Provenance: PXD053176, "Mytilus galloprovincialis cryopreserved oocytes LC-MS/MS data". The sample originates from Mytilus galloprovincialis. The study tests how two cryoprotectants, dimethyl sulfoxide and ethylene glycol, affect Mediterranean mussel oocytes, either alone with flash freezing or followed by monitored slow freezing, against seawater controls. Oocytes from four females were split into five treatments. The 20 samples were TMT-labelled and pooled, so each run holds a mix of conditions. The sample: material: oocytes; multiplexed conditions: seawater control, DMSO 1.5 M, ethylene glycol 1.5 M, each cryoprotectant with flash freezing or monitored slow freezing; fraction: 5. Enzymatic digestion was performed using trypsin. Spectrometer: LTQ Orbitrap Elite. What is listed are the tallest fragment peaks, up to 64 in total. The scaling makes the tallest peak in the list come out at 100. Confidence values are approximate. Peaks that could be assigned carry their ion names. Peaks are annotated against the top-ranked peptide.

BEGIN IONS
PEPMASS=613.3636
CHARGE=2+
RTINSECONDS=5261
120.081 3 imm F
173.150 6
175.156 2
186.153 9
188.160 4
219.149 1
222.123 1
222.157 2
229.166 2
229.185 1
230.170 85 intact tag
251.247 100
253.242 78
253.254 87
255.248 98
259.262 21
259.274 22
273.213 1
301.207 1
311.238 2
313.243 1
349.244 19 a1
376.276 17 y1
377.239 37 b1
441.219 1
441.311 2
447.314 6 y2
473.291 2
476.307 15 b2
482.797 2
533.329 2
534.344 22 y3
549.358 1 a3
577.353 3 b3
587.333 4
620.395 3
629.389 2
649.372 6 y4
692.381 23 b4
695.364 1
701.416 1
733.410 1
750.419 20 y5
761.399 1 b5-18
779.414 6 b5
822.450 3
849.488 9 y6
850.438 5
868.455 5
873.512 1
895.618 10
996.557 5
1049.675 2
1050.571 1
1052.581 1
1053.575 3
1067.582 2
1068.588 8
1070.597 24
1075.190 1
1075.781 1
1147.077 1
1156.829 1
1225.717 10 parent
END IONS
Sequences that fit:
1) (tmt)-FVTDSAK(tmt) | 0.99
Modified residues: a TMT 6/10/11-plex tag on the N-terminus and a TMT 6/10/11-plex tag on K7
Chemical formula: C50[13C]8H94N10[15N]2O16
Intensity explained: 35%
Backbone bonds with an ion: 6 of 6
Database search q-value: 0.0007